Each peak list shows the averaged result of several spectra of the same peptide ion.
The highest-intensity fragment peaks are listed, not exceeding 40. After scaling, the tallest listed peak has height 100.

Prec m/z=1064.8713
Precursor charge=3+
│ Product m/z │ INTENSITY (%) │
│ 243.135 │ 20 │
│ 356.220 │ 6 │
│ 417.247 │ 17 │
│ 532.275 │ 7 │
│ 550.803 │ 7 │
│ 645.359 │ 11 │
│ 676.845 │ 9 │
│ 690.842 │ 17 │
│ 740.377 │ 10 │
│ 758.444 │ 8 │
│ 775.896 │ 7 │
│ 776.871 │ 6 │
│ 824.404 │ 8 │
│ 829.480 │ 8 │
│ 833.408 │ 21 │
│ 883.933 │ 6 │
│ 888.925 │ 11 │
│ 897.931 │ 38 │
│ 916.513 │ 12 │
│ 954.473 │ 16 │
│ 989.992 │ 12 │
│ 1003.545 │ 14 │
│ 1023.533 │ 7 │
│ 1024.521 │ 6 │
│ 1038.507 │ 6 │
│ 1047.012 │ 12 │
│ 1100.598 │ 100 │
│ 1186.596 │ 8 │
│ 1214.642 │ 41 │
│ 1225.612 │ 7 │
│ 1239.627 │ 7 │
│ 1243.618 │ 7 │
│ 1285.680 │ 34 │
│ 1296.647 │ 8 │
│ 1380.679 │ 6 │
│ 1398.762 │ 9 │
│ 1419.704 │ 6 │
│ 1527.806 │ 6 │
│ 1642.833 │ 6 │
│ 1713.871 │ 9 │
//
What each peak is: y(3)+ at 417.247, y(4)+ at 532.275, y(5)+ at 645.359, y(6)+ at 758.444, y(7)+ at 829.480, y(8)+ at 916.513, y(9)+ at 1003.545, y(10)+ at 1100.598, y(10)++ at 550.803, y(11)+ at 1214.642, y(12)+ at 1285.680, y(13)+ at 1398.762, y(14)+ at 1527.806, y(15)+ at 1642.833, y(16)+ at 1713.871, b(2)+ at 243.135, b(3)+ at 356.220, b(9)+ at 1023.533, b(10)+ at 1186.596, b(11)+ at 1243.618, b(12)+ at 1380.679, b(12)++ at 690.842, b(13)++ at 740.377, b(14)++ at 775.896, b(15)++ at 833.408, b(16)++ at 897.931, b(17)++ at 954.473, b(18)++ at 989.992, b(19)++ at 1047.012, b(11)-H2O+ at 1225.612, b(15)-H2O++ at 824.404, b(16)-H2O++ at 888.925, b(19)-NH3++ at 1038.507, b(9)+ isotope at 1024.521
Proposed peptide: ELLTQMGHLYGHVADELANPSSAILDIER, probability 99%
Modified residues: none | Share of listed intensity explained: 93% | Bonds covered: 20 of 28 | Order taken from the database: E1-L2, T4-L9, I27-R29

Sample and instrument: Species of origin: Escherichia coli. The technique used to fragment the peptides was HCD.